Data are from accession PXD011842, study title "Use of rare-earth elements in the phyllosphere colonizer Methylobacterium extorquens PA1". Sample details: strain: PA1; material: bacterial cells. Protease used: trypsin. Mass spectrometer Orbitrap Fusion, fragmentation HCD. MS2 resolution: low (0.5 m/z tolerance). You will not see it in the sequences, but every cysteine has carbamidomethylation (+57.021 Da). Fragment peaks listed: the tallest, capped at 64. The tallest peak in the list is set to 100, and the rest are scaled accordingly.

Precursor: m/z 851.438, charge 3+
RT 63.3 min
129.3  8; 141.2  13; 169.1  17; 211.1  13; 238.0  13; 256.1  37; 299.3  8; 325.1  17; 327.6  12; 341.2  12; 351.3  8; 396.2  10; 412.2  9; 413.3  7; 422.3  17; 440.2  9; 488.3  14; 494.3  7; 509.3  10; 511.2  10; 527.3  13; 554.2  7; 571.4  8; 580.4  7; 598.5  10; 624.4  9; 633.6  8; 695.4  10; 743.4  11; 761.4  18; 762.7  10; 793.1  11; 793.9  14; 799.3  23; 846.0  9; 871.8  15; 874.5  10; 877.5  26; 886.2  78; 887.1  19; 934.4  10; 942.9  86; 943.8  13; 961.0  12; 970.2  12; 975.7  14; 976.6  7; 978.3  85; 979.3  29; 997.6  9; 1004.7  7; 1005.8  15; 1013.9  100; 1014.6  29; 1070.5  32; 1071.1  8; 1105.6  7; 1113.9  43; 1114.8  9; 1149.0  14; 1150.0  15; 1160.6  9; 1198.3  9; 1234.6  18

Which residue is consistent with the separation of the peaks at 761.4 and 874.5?
The gap amounts to 113.1; the matching residue is leucine or isoleucine (L/I) at residue mass 113.1.

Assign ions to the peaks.
488.3 -> y4+, 761.4 -> y7+, 874.5 -> y8+, 1234.6 -> y12+, 886.2 -> y17++, 942.9 -> y18++, 978.3 -> y19++, 1013.9 -> y20++, 1070.5 -> y21++, 1113.9 -> y22++, 1149.0 -> y23++, 256.1 -> b3+, 527.3 -> b6+, 975.7 -> b21++, 1004.7 -> y20-H2O++, 238.0 -> b3-H2O+, 396.2 -> b5-H2O+, 509.3 -> b6-H2O+, 580.4 -> b7-H2O+

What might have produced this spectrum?
ASPASLAALANTSYSTATISADRGQK
Chance of being right: 99%

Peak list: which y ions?
y4, y7, y8, y12, y17, y18, y19, y20, y21, y22 and y23.